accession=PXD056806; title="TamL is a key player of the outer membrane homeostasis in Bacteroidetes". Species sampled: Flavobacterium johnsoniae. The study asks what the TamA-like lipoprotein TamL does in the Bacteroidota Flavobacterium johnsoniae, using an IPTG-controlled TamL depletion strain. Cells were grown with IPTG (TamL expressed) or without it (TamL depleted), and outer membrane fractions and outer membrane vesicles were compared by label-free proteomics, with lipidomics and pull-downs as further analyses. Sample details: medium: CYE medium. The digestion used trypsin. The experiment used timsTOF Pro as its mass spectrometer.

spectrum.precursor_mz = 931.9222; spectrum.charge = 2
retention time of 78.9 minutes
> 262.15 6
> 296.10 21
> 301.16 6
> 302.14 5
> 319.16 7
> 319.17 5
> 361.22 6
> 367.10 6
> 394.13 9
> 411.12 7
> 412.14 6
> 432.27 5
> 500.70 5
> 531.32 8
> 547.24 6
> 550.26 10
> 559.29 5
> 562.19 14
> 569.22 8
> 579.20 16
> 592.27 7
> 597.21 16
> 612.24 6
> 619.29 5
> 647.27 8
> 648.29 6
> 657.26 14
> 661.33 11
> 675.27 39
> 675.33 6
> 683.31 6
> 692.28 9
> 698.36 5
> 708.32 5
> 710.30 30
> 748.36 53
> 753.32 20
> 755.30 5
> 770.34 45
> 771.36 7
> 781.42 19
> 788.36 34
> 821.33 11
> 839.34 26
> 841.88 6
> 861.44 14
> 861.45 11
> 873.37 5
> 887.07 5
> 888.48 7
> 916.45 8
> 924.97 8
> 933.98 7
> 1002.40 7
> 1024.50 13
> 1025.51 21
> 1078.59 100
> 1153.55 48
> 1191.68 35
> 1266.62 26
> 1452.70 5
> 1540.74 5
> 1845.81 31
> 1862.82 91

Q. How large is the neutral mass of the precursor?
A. The calculation (m/z − 1.00728) × 2 returns 1861.830 Da.

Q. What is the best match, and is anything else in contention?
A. C[+57.0215]YSWLEYLSNDIGSR (99%)

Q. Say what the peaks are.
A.
* 262.15 = y2
* 296.10 = a2
* 301.16 = y3-H2O
* 319.17 = y3
* 550.26 = int. YSWL
* 569.22 = a4
* 579.20 = b4-H2O
* 597.21 = b4
* 661.33 = y6
* 692.28 = b5-H2O
* 710.30 = b5
* 748.36 = y7
* 821.33 = b6-H2O
* 839.34 = b6
* 861.44 = y8
* 1002.40 = b7
* 1024.50 = y9
* 1153.55 = y10
* 1266.62 = y11
* 1452.70 = y12
* 1862.82 = prec

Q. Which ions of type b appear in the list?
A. b4, b5, b6 and b7.

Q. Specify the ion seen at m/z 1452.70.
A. m/z 1452.70 is y12: the last 12 residues (WLEYLSNDIGSR), charge 1+.

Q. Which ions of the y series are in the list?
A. y2, y3, y6, y7, y8, y9, y10, y11 and y12.